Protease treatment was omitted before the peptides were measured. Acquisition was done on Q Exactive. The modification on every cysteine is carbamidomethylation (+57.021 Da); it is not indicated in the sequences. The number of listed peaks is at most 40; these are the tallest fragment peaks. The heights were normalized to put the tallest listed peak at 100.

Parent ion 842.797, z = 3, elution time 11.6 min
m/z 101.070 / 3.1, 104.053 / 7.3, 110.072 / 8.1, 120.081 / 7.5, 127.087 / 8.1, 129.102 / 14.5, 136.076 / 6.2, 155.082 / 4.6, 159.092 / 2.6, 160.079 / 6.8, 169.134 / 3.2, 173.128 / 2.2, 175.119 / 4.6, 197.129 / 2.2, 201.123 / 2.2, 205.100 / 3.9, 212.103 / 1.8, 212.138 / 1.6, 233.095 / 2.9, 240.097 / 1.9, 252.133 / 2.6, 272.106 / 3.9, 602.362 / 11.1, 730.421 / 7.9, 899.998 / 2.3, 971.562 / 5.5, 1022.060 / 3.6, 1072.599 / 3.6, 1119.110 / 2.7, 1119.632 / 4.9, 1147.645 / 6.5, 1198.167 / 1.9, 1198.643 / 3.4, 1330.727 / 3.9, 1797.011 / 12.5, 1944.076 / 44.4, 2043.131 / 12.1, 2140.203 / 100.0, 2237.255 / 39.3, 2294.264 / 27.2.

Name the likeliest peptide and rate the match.
MTGPPVFNPRVPYVGALQGGLTVR
Match confidence: very strong, 99%
Alternative assignments: -

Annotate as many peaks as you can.
101.070 (immonium Q) | 104.053 (immonium M) | 120.081 (immonium F) | 127.087 (internal GP-CO) | 136.076 (immonium Y) | 155.082 (internal GP) | 169.134 (internal PV-CO) | 173.128 (internal TV-CO) | 175.119 (y1) | 197.129 (internal PV) | 201.123 (internal TV) | 205.100 (a2) | 212.103 (internal NP) | 233.095 (b2) | 252.133 (internal GPP) | 272.106 (b3-H2O) | 602.362 (y6) | 730.421 (y7) | 971.562 (y10) | 1147.645 (y22²⁺) | 1198.167 (y23²⁺) | 1797.011 (y17) | 1944.076 (y18) | 2043.131 (y19) | 2140.203 (y20) | 2237.255 (y21) | 2294.264 (y22)

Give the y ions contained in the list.
y1, y6, y7, y10, y17, y18, y19, y20, y21, y22 and y23.